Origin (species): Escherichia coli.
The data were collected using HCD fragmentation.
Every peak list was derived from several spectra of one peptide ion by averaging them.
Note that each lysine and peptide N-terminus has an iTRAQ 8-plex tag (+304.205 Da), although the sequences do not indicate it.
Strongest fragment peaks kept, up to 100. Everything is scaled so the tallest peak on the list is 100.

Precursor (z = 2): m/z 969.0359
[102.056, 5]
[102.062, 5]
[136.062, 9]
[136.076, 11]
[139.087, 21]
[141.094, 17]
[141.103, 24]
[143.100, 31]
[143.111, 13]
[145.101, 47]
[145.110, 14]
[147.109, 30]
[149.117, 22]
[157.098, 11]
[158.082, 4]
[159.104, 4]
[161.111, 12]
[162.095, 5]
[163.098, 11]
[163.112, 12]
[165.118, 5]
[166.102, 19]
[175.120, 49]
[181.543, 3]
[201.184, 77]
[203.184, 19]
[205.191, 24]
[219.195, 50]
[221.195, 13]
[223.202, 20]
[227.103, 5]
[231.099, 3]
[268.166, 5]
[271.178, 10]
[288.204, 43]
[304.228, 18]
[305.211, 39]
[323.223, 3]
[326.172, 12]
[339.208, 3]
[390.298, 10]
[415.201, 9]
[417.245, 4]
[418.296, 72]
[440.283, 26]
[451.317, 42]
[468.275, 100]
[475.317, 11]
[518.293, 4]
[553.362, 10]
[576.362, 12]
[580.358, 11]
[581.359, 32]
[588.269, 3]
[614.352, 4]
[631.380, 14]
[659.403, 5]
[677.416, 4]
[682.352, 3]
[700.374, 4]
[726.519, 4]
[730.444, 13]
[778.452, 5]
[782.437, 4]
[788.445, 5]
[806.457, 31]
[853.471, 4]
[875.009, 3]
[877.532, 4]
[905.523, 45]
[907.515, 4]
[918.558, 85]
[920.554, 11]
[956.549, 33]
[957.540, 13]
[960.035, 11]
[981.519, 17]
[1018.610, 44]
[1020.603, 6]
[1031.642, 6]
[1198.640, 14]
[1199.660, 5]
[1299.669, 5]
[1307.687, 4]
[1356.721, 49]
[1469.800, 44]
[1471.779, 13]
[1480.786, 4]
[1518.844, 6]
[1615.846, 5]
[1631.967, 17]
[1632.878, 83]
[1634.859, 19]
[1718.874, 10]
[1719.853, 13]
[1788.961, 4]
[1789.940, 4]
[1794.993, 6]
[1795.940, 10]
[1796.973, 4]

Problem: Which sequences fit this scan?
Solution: YIGTNQPEVLTEIR [confident, 99%]

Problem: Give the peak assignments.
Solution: 102.056 [imm E], 136.076 [imm Y], 175.120 [y1+], 271.178 [y2-NH3+], 288.204 [y2+], 305.211 [cleaved tag], 326.172 [internal PEV], 417.245 [y3+], 440.283 [a1+], 468.275 [b1+], 518.293 [y4+], 553.362 [a2+], 581.359 [b2+], 614.352 [y5-NH3+], 631.380 [y5+], 730.444 [y6+], 853.471 [b5+], 956.549 [y8+], 957.540 [y8+ iso1], 960.035 [precursor-H2O++], 981.519 [b6+], 1198.640 [y10+], 1199.660 [y10+ iso1], 1299.669 [y11+], 1356.721 [y12+], 1469.800 [y13+], 1632.878 [b12-NH3+]

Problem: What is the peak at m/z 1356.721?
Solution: The identity of the m/z 1356.721 peak is y12+: the last 12 residues (GTNQPEVLTEIR), charge 1+.

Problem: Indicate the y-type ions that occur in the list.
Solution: y1, y2, y3, y4, y5, y6, y8, y10, y11, y12 and y13.

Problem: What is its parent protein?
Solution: Quinone-dependent D-lactate dehydrogenase (dld, P06149), residues 280 to 293.